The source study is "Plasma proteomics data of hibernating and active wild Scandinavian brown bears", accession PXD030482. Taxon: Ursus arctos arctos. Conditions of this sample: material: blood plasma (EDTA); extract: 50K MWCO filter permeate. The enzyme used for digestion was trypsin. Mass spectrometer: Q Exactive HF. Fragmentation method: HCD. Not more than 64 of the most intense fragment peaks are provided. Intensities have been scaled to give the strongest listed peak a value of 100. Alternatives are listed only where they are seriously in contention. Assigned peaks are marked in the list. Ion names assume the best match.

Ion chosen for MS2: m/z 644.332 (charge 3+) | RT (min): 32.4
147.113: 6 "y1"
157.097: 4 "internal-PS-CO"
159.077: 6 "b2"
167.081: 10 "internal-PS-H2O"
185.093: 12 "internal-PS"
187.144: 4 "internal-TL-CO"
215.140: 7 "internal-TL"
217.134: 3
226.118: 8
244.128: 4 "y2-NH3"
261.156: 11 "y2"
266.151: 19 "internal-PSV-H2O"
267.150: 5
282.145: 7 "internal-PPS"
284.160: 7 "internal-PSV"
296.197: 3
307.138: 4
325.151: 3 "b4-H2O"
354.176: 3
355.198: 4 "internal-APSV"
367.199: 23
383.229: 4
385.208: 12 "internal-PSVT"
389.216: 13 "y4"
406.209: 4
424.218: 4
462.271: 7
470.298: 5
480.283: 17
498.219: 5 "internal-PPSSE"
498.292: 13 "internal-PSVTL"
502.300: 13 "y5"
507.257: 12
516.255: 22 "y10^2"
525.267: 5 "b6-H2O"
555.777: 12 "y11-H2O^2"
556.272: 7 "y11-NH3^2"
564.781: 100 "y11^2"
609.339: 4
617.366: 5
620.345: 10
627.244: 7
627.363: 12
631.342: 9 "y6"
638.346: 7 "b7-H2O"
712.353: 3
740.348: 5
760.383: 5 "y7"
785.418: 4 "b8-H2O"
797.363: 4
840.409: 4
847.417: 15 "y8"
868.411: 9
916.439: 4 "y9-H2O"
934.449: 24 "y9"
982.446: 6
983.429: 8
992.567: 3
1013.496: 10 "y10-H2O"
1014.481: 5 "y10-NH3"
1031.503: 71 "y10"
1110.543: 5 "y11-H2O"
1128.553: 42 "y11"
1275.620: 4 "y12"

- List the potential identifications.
  SAPSVTLFPPSSEELGANK, probability 0.99

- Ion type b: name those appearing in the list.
  b2.

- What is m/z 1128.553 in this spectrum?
  m/z 1128.553 is y11: the last 11 residues (PPSSEELGANK), charge 1+.

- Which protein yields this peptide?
  Ig-like domain-containing protein (A0A452QA21, Ursus americanus), residues 14 to 32; it is shared, with other genes numbering 5.

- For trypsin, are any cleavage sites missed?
  No.